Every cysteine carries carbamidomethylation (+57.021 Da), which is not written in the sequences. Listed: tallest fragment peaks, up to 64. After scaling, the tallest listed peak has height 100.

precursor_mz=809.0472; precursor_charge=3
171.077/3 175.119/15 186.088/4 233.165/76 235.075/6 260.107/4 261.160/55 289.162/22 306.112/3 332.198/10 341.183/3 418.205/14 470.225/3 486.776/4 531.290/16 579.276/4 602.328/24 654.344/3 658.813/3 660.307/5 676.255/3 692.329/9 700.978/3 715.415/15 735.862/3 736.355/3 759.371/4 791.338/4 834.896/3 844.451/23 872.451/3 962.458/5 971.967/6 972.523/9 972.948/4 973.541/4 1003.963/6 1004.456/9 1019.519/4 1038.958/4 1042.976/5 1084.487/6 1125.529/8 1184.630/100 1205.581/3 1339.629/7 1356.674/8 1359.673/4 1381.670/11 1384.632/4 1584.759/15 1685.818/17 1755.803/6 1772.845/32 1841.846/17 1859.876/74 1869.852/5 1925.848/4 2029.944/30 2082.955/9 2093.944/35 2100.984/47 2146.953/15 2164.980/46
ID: FLASM[Oxidation]SSTNNGDPDKELAIENR, probability 0.99
PTMs: oxidation on M5 | Molecular formula: C100H161N29O39S | Monoisotopic mass: 2424.1227 Da | Precursor error: -1.2 ppm | Matched intensity: 81% | Cleavages seen: 18 of 21 | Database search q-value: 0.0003 | Taxon: Sordaria macrospora | Precursor neutral mass: 2424.120 Da
Annotation: y1 = 175.119 | y2 = 289.162 | y3 = 418.205 | y4 = 531.290 | y5 = 602.328 | y6 = 715.415 | y7 = 844.451 | y8^2 = 486.776 | y10 = 1184.630 | y12 = 1356.674 | y13^2 = 735.862 | y14 = 1584.759 | y15 = 1685.818 | y16 = 1772.845 | y17 = 1859.876 | y18^2 = 1003.963 | y19 = 2093.944 | y20 = 2164.980 | b2 = 261.160 | b3 = 332.198 | y15-NH3^2 = 834.896 | y16-NH3 = 1755.803 | y18-CH4SO^2 = 971.967 | y19-CH4SO = 2029.944 | y19-NH3^2 = 1038.958 | y20-CH4SO = 2100.984 | y20-H2O = 2146.953 | a2 = 233.165 | internal SM[Oxidation] = 235.075 | internal ASM[Oxidation] = 306.112 | internal PDK = 341.183 | internal PDKE = 470.225 | internal PDKELA = 654.344

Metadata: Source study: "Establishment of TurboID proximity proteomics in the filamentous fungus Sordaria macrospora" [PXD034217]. The origin of the sample is Sordaria macrospora. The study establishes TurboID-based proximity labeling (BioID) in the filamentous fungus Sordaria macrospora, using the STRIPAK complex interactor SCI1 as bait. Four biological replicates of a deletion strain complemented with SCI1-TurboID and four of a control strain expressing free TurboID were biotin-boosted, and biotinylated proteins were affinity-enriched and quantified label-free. The sample: material: mycelium; medium: Sordaria Westergaard's medium with 50 nM biotin and 40 mg/L arginine; time: 4 days growth; treatment: biotin boost 10 µM, 30 min; extract: biotin affinity purification (Strep-Tactin). Cleaved with trypsin. Measured on Q Exactive HF. Peaks come from MaxQuant's processed lists, in which most multiply charged fragments are given as 1+.